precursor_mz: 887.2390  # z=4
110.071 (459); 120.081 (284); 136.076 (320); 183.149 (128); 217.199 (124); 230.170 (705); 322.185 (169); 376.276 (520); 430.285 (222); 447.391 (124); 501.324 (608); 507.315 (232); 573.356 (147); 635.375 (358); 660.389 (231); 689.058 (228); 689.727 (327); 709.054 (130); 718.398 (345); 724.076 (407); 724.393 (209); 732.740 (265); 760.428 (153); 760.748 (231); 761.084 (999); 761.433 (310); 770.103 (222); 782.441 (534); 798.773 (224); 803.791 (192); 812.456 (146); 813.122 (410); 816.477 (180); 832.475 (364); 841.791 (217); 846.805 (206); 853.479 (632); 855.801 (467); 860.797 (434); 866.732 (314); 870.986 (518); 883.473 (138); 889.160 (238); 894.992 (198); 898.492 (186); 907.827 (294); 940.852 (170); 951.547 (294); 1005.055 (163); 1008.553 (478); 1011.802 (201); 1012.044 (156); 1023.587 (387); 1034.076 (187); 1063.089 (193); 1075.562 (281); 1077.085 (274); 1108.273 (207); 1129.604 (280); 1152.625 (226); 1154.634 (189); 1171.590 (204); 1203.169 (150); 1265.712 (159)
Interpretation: (tmt)-SLAPYAQDVQEK(tmt)LNHQLEGLAFQMK(tmt) - 0.99
Modified residues: a TMT 6/10/11-plex tag on the N-terminus, a TMT 6/10/11-plex tag on K12 and a TMT 6/10/11-plex tag on K25; Elemental formula: C151[13C]12H260N37[15N]3O45S; Bond coverage: 18 of 24; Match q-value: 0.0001; Measured neutral mass: 3544.927 Da
Peak assignments:
mz,ion
761.08,b16+++
230.17,intact tag
853.48,y5
501.32,b3
782.44,y4
376.28,y1
1008.55,b14++
110.07,Imm-H
860.80,b19+++
1023.59,y7
832.48,b6
635.38,y3
718.40,b15+++
136.08,Imm-Y
761.43,b5
951.55,b13++
120.08,Imm-F
1075.56,b8
1077.09,b15++
507.32,y2
1152.63,y8
798.77,b17+++
430.29,b2
841.79,b18+++
894.99,b12++
898.49,b20+++
1265.71,y9

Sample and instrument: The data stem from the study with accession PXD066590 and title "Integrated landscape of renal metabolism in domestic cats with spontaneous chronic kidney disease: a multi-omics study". organism=Felis catus. Conditions of this sample: material: kidney medulla. Digested with trypsin. Instrument: Orbitrap Fusion Lumos.